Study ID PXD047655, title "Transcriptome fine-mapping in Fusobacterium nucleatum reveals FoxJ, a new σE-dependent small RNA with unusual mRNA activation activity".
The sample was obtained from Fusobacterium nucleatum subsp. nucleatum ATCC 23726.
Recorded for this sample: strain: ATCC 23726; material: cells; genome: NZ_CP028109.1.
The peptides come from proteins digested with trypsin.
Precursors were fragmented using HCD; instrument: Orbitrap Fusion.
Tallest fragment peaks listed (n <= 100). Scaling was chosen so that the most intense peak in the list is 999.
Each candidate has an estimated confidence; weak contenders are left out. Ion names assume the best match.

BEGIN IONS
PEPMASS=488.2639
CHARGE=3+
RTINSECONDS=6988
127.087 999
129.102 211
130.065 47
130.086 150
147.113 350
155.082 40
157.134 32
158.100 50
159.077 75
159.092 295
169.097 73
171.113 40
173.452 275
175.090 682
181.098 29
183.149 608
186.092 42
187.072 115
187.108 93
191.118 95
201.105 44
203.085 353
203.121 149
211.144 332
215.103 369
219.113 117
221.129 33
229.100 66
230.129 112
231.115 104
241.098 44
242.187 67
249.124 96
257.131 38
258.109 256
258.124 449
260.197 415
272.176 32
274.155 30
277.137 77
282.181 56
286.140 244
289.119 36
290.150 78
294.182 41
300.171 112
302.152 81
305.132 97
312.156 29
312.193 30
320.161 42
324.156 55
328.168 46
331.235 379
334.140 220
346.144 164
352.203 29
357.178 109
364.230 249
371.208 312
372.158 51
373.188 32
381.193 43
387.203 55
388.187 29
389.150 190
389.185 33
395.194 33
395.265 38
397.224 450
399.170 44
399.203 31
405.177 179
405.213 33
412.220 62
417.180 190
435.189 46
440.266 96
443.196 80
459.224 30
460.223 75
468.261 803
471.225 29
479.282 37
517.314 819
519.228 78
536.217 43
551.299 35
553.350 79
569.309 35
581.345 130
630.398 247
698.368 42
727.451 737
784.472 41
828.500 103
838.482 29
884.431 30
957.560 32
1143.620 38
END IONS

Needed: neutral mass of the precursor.
1461.770 Da, found by subtracting 1.00728 from the m/z and multiplying the difference by 3.

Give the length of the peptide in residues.
13 residues long.

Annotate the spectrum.
517.314 -> y4, 468.261 -> internal PIWA, 727.451 -> y6, 175.090 -> a2, 397.224 -> internal PIW, 260.197 -> y2, 331.235 -> y3, 203.085 -> b2, 147.113 -> y1, 371.208 -> internal IWA, 159.092 -> Imm-W, 364.230 -> y6^2+, 630.398 -> y5, 286.140 -> internal VDA, 334.140 -> internal DAF, 129.102 -> y1-H2O, 417.180 -> b4, 346.144 -> internal MVD, 130.086 -> y1-NH3, 581.345 -> internal PIWAL, 828.500 -> y7, 302.152 -> b3, 242.187 -> y2-H2O, 435.189 -> internal DAFT, 399.170 -> b4-H2O, 320.161 -> internal AFT, 294.182 -> internal TPI-H2O, 1143.620 -> y10-H2O, 479.282 -> y8-H2O^2+, 389.185 -> a4, 957.560 -> y8-H2O, 312.193 -> internal TPI, 274.155 -> a3

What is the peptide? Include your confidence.
AMVDAFTPIWALK
Certainty: very high, 99%
Also possible: n/a

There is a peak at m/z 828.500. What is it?
It is y7 at m/z 828.500: the last 7 residues (TPIWALK), charge 1+.